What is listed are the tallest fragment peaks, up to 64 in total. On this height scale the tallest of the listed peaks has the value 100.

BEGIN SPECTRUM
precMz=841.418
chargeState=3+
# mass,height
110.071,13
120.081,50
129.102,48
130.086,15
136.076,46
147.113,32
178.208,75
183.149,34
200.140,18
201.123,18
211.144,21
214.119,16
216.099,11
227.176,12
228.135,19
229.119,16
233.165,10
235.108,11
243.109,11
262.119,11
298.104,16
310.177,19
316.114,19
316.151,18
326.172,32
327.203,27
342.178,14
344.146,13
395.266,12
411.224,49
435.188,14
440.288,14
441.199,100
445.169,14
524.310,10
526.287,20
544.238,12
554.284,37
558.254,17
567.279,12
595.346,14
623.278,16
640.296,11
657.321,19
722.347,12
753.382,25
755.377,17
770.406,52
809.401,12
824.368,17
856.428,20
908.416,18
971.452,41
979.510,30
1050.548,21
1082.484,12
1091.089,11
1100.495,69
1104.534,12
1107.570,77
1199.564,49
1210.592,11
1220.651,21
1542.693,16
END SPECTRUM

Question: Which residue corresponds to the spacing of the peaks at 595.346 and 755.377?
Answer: The gap is 160.031, which matches cysteine (C) with carbamidomethylation, residue mass 160.031.

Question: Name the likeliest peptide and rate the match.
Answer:
1. VNQSDLIPIDDIVEDTC[Carbamidomethyl]AITYK - 99%

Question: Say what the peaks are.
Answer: y1 (147.113) | y2 (310.177) | y3 (411.224) | y4 (524.310) | y5 (595.346) | y6 (755.377) | y7 (856.428) | y8 (971.452) | y9 (1100.495) | y10 (1199.564) | y13 (1542.693) | b2 (214.119) | b3 (342.178) | b5 (544.238) | b6 (657.321) | b7 (770.406) | b11 (1210.592) | y1-H2O (129.102) | y1-NH3 (130.086) | y9-H2O (1082.484) | b6-NH3 (640.296) | b7-NH3 (753.382) | int(SDL) (316.151) | int(PID) (326.172) | int(IDD) (344.146) | int(PIDD) (441.199) | int(NQSD) (445.169) | int(PIDDI) (554.284) | Y immonium (136.076)

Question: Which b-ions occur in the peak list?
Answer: b2, b3, b5, b6, b7 and b11.

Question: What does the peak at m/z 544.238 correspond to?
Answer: The peak at m/z 544.238 comes from b5, that is, the first 5 residues (VNQSD), charge 1+.